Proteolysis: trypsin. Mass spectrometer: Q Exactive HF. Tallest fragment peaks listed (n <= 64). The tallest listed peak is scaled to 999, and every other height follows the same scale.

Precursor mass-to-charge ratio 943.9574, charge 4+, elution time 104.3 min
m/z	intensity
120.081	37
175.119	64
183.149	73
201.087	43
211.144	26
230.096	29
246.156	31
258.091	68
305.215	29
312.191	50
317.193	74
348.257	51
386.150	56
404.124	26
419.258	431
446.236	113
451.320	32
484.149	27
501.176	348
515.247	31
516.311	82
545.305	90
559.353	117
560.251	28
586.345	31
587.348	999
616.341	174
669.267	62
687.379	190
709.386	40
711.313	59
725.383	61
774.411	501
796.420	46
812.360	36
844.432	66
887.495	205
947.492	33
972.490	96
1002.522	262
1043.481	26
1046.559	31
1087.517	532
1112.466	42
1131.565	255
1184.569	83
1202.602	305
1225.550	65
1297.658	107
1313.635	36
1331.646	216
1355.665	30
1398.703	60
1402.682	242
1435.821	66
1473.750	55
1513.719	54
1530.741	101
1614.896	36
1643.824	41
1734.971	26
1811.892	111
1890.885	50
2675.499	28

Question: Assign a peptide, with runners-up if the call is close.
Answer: (tmtpro)-NPAPC(cam)QDPITGENLASC(cam)LQAEAEDISAAVEAAR
Confidence: 99%
Lower-ranked matches: none in contention

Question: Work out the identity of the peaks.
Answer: y1 +R 175.119; y2 +A 246.156; y3 +A 317.193; y4 +E 446.236; y5 +V 545.305; y6 +A 616.341; y7 +A 687.379; y8 +S 774.411; y9 +I 887.495; y10 +D 1002.522; y11 +E 1131.565; y12 +A 1202.602; y13 +E 1331.646; y14 +A 1402.682; y15 +Q 1530.741; y16 +L 1643.824; y18 +SC(cam) 1890.885; b1 +(tmtpro)-N 419.258; b2 +P 516.311; b3 +A 587.348; b5 +PC(cam) 844.432; b6 +Q 972.490; b7 +D 1087.517; b8 +P 1184.569; b9 +I 1297.658; b10 +T 1398.703; b14 1811.892; y13-H2O 1313.635; y15-NH3 1513.719; a3 559.353; int(PI-CO) 183.149; int(AE) 201.087; int(PI) 211.144; int(PC(cam)-CO) 230.096; int(PC(cam)) 258.091; int(PIT) 312.191; int(PC(cam)Q) 386.150; int(C(cam)QD) 404.124; int(PC(cam)QD) 501.176; int(PAPC(cam)QD) 669.267; int(PC(cam)QDPI) 711.313; intact tag 305.215